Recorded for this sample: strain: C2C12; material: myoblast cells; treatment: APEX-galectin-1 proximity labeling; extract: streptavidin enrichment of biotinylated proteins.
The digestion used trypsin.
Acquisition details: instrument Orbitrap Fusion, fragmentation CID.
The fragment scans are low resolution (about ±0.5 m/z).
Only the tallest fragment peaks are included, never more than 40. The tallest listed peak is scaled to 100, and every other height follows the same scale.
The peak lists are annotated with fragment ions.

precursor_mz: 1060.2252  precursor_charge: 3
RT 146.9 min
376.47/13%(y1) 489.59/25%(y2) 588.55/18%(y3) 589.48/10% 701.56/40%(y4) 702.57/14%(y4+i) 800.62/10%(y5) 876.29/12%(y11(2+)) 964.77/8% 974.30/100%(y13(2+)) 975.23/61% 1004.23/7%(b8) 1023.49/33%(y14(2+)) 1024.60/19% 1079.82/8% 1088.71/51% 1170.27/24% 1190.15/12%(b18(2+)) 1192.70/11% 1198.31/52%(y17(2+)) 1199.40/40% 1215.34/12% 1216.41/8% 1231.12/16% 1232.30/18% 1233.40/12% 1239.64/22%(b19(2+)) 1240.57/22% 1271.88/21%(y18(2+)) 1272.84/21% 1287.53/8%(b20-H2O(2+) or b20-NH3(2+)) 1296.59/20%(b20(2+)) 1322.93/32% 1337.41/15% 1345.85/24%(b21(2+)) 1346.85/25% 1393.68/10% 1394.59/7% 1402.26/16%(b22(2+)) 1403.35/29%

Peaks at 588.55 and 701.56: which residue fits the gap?
Subtraction gives 113.01, which matches the residue mass of leucine or isoleucine (L/I) (113.08).

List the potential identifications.
YNEETFGYEVPVK[TMT6plex]EEGDYVLVLK[TMT6plex]
Probability correct: 99%

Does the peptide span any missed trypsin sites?
1 missed, following K13.

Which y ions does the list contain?
y1, y2, y3, y4, y5, y11, y13, y14, y17 and y18.